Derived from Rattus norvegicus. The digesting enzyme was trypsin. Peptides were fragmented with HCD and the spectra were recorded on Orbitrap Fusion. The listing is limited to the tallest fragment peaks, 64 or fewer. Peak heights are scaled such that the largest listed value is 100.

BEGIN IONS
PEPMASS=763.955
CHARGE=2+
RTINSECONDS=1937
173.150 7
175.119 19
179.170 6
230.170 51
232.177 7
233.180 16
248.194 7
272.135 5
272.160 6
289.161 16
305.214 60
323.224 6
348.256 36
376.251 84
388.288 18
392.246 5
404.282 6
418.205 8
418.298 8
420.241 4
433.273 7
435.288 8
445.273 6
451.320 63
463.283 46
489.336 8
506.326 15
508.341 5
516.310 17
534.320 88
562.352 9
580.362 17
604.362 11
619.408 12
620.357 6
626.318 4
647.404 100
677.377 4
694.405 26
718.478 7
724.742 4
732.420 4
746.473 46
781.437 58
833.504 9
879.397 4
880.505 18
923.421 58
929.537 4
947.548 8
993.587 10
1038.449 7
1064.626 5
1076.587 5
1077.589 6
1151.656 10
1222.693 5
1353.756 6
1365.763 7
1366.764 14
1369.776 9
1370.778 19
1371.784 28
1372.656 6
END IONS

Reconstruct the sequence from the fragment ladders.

A precursor at m/z 763.955 with charge 2+ means a neutral mass of 1525.895 Da.

y series, read from the C-terminus, beginning at water plus a proton (19.018):
y1 451.320: +432.302 = K(+304.21)
y2 580.362: +129.042 = E
y3 694.405: +114.043 = N
y4 781.437: +87.032 = S
y5 880.505: +99.068 = V
y6 993.587: +113.082 = L/I
y7 1064.626: +71.039 = A
y8 1151.656: +87.030 = S
From the end of the y ladder to the whole peptide (MH+): 375.25 = A with the terminal +304.21

We read the b series from the N-terminus, starting from a proton (1.007):
b1 376.251: +375.244 = A with the terminal +304.21
b2 463.283: +87.032 = S
b3 534.320: +71.037 = A
b4 647.404: +113.084 = L/I
b5 746.473: +99.069 = V
b6 833.504: +87.031 = S
b7 947.548: +114.044 = N
b8 1076.587: +129.039 = E
The last b ion falls 432.31 short of MH+ minus water, which corresponds to K(+304.21)

This spectrum was matched to [+304.2071]-ASALVSNEK[+304.2071], which has a computed mass of 1525.896 Da. The steps do not tell L from I, so the letters chosen there are not shown by the ladders.

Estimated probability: 99%
Ion assignments:
| m/z | ion |
|---|---|
| 272.16 | SAL internal |
| 305.21 | tag ion |
| 348.26 | a1 |
| 376.25 | b1 |
| 435.29 | a2 |
| 445.27 | b2-H2O |
| 451.32 | y1 |
| 463.28 | b2 |
| 506.33 | a3 |
| 516.31 | b3-H2O |
| 534.32 | b3 |
| 562.35 | y2-H2O |
| 580.36 | y2 |
| 619.41 | a4 |
| 647.40 | b4 |
| 677.38 | y3-NH3 |
| 694.41 | y3 |
| 718.48 | a5 |
| 746.47 | b5 |
| 781.44 | y4 |
| 833.50 | b6 |
| 880.51 | y5 |
| 929.54 | b7-H2O |
| 947.55 | b7 |
| 993.59 | y6 |
| 1064.63 | y7 |
| 1076.59 | b8 |
| 1077.59 | b8 iso1 |
| 1151.66 | y8 |